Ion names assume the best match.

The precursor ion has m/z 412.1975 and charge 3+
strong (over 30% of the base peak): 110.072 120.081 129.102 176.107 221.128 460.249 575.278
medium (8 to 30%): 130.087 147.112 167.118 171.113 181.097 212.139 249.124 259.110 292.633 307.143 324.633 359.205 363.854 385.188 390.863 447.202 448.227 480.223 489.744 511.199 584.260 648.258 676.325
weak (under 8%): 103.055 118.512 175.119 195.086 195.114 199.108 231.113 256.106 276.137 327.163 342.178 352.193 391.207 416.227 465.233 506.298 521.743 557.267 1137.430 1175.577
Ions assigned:
147.112	y1
307.143	y2
511.199	y4
256.106	y4^2
648.258	y5
324.633	y5^2
480.223	y8^2
276.137	b2
391.207	b7^2
129.102	y1-18
130.087	y1-17
447.202	y4-64
584.260	y5-64
292.633	y5-64^2
448.227	y8-64^2
212.139	b2-64
259.110	b2-17
390.863	precursor-64^3
110.072	imm H
Proposed peptides:
1) KM[Oxidation]PTIHGM[Oxidation]C[Carbamidomethyl]K (confidence 0.99)
Modified residues: oxidation on M2, oxidation on M8 and carbamidomethylation on C9
Monoisotopic mass: 1233.5668 Da
Error: +3.1 ppm
Matched intensity: 43%
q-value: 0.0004
Measured neutral mass: 1233.571 Da

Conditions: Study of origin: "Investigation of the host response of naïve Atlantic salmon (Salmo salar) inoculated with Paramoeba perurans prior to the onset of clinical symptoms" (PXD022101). Species sampled: Salmo salar. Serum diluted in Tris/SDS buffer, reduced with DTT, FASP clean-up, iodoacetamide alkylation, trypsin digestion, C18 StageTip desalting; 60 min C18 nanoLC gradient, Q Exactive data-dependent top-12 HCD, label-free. Conditions of this sample: material: blood serum. Peptides were produced with trypsin as the protease. Spectra from Q Exactive, fragmentation method HCD.